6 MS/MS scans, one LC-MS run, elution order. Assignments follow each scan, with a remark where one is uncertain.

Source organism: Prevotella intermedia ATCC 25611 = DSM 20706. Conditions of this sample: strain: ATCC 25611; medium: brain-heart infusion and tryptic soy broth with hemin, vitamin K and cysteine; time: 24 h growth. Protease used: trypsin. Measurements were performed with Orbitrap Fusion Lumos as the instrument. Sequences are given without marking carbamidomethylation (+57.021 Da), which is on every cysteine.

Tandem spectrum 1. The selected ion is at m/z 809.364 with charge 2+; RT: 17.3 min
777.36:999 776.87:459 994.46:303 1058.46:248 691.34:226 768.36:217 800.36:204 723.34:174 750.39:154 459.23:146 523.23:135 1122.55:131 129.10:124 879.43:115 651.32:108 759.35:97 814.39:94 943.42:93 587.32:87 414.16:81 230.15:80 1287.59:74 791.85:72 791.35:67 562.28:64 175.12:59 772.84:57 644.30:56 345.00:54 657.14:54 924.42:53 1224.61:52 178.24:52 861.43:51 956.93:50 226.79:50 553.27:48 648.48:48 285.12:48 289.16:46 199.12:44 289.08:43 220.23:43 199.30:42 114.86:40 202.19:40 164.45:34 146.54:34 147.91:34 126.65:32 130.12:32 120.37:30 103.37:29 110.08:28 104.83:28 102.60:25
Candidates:
  GN[Deamidated]GTTKDEYKGSM[Oxidation]GR, 0.90
Monoisotopic mass: 1616.7100 Da
Neutral mass: 1616.713 Da
Residues the ladder does not order: G1-N2, G3-T4, T5-K6, G11-G14
Assigned peaks: 175.12 [y1] | 414.16 [b5-H2O] | 459.23 [y5-CH4SO] | 523.23 [y5] | 587.32 [y6-CH4SO] | 644.30 [y11++] | 651.32 [y6] | 691.34 [y13-CH4SO++] | 723.34 [y13++] | 750.39 [y7-CH4SO] | 777.36 [p-CH4SO++] | 800.36 [p-H2O++] | 814.39 [y7] | 879.43 [y8-CH4SO] | 943.42 [y8] | 994.46 [y9-CH4SO] | 1058.46 [y9] | 1122.55 [y10-CH4SO] | 1287.59 [y11]

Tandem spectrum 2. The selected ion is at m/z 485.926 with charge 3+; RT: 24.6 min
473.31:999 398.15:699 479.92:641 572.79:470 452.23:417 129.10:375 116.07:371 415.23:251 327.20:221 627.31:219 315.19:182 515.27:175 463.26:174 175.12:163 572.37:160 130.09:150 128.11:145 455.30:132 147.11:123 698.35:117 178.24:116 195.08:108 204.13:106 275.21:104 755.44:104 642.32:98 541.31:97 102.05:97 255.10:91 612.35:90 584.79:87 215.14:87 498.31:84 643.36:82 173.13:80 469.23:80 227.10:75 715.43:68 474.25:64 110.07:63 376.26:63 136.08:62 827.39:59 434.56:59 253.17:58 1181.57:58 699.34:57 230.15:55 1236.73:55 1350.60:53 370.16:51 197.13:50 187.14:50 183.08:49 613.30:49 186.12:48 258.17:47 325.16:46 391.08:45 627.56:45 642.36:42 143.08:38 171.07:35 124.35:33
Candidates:
  [Acetyl]-LRDAEAENARLR, 0.35
Neutral mass: 1454.756 Da
Assigned peaks: 102.05 [Imm-E] | 128.11 [a1] | 175.12 [y1] | 258.17 [y4++] | 315.19 [y5++] | 415.23 [y7++] | 479.92 [p-H2O+++] | 498.31 [y4-NH3] | 515.27 [y9++] | 572.79 [y10++] | 584.79 [b10++] | 612.35 [y5-NH3] | 627.31 [b5] | 642.32 [y11-NH3++] | 698.35 [b6] | 827.39 [b7]

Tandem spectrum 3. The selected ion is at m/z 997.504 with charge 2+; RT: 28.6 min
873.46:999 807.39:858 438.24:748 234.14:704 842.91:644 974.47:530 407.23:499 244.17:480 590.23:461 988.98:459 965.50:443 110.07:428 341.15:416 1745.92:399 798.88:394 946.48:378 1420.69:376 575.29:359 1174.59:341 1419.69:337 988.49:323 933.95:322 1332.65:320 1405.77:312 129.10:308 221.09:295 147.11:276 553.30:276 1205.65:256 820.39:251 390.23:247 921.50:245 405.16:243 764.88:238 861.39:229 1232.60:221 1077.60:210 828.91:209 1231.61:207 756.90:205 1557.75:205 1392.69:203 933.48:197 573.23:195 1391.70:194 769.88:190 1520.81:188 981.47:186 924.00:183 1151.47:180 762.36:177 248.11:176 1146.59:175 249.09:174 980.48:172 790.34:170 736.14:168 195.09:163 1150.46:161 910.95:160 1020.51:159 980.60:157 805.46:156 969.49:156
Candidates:
  M[Oxidation]TPQDTVQRPGTIYGVSK, 0.99
Monoisotopic mass: 1992.9939 Da
Neutral mass: 1992.993 Da
Residues the ladder does not order: M1-T2, P3-Q4, T6-V7, P10-I13, G15-V16
Assigned peaks: 129.10 [y1-H2O] | 147.11 [y1] | 221.09 [a2] | 234.14 [y2] | 249.09 [b2] | 341.15 [PQD internal] | 390.23 [y4] | 553.30 [y5] | 873.46 [y16++] | 921.50 [y9] | 965.50 [p-CH4SO++] | 988.49 [p-H2O++] | 988.98 [p-NH3++] | 1077.60 [y10] | 1205.65 [y11] | 1405.77 [y13] | 1520.81 [y14] | 1745.92 [y16]

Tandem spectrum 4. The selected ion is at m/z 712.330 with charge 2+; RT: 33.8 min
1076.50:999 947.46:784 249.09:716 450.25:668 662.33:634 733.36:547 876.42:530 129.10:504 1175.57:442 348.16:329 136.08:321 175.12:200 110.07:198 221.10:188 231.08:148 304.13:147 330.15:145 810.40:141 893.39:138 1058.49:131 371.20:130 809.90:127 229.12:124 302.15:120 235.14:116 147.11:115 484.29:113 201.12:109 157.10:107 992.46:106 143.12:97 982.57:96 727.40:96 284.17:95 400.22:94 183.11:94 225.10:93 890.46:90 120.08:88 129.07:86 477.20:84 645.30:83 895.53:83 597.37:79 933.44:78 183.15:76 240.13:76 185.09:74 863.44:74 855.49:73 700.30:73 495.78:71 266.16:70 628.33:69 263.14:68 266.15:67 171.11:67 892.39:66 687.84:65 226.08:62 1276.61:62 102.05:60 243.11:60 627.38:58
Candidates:
  M[Oxidation]TVEAE[Methyl]APDFGAR, 0.90
Monoisotopic mass: 1422.6449 Da
Neutral mass: 1422.645 Da
Residues the ladder does not order: P8-D9, F10-A12
Assigned peaks: 102.05 [Imm-E] | 120.08 [Imm-F] | 129.07 [GA internal] | 175.12 [y1] | 183.11 [TV-H2O internal] | 185.09 [b2-CH4SO] | 201.12 [TV internal] | 221.10 [a2] | 229.12 [VE internal] | 231.08 [b2-H2O] | 249.09 [b2] | 330.15 [b3-H2O] | 348.16 [b3] | 450.25 [y4] | 477.20 [b4] | 645.30 [y6-NH3] | 662.33 [y6] | 733.36 [y7] | 876.42 [y8] | 947.46 [y9] | 1058.49 [y10-H2O] | 1076.50 [y10] | 1175.57 [y11] | 1276.61 [y12]

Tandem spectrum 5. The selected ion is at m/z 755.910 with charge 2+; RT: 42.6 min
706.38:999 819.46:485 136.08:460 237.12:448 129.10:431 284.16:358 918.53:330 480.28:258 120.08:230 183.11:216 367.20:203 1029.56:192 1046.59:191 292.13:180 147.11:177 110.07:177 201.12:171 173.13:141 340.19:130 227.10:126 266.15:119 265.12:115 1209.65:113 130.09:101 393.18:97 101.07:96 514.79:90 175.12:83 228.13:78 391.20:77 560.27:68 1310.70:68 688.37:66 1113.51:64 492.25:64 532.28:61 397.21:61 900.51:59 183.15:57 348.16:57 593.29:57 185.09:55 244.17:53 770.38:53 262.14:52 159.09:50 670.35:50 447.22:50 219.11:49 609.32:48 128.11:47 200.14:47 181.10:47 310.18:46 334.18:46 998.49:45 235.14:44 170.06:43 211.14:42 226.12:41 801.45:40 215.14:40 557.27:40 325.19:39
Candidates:
  VTTYQVLPEIGYK, 0.99
Monoisotopic mass: 1509.8079 Da
Neutral mass: 1509.805 Da
Residues the ladder does not order: V1-T2
Assigned peaks: 101.07 [Imm-Q] | 129.10 [y1-H2O] | 130.09 [y1-NH3] | 136.08 [Imm-Y] | 147.11 [y1] | 173.13 [a2] | 183.11 [b2-H2O] | 183.15 [LP-CO internal] | 200.14 [QV-CO internal] | 201.12 [b2] | 211.14 [LP internal] | 227.10 [PE internal] | 228.13 [QV internal] | 237.12 [TY-CO internal] | 265.12 [TY internal] | 284.16 [b3-H2O] | 292.13 [YQ internal] | 310.18 [y2] | 334.18 [IGY internal] | 340.19 [LPE internal] | 367.20 [y3] | 391.20 [YQV internal] | 393.18 [TYQ internal] | 397.21 [PEIG internal] | 447.22 [b4-H2O] | 480.28 [y4] | 492.25 [TYQV internal] | 514.79 [y9-H2O++] | 560.27 [PEIGY internal] | 593.29 [b5] | 609.32 [y5] | 688.37 [y6-H2O] | 706.38 [y6] | 801.45 [y7-H2O] | 819.46 [y7] | 918.53 [y8] | 1029.56 [y9-NH3] | 1046.59 [y9] | 1209.65 [y10] | 1310.70 [y11]

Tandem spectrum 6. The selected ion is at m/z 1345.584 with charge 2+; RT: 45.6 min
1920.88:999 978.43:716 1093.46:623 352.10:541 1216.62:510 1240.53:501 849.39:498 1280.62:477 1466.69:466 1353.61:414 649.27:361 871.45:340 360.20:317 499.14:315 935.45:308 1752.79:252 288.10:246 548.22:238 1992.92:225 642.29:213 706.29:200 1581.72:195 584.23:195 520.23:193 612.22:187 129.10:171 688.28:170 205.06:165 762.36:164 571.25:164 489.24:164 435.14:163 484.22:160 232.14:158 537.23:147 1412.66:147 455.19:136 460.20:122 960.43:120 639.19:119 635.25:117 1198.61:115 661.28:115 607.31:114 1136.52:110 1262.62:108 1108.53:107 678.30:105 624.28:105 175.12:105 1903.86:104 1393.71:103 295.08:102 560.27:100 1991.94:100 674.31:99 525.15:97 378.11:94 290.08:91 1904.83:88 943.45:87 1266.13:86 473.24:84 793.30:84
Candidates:
  MGM[Dioxidation]M[Oxidation]LSAPAGNDILFDESLCEQGR, 0.45
  M[Dioxidation]GMM[Oxidation]LSAPAGNDILFDESLCEQGR, 0.40
The doubt is over which residue is modified.
Protein's organism: Prevotella intermedia
Neutral mass: 2689.153 Da
Assigned peaks (best match): 175.12 [y1] | 232.14 [y2] | 290.08 [CE internal] | 352.10 [b3] | 360.20 [y3] | 435.14 [b4-CH4SO] | 455.19 [PAGND internal] | 489.24 [y4] | 499.14 [b4] | 548.22 [b5-CH4SO] | 584.23 [a5] | 612.22 [b5] | 635.25 [b6-CH4SO] | 649.27 [y5] | 706.29 [b7-CH4SO] | 762.36 [y6] | 849.39 [y7] | 960.43 [y8-H2O] | 978.43 [y8] | 1093.46 [y9] | 1240.53 [y10] | 1353.61 [y11] | 1466.69 [y12] | 1581.72 [y13] | 1752.79 [y15] | 1903.86 [y17-NH3] | 1920.88 [y17]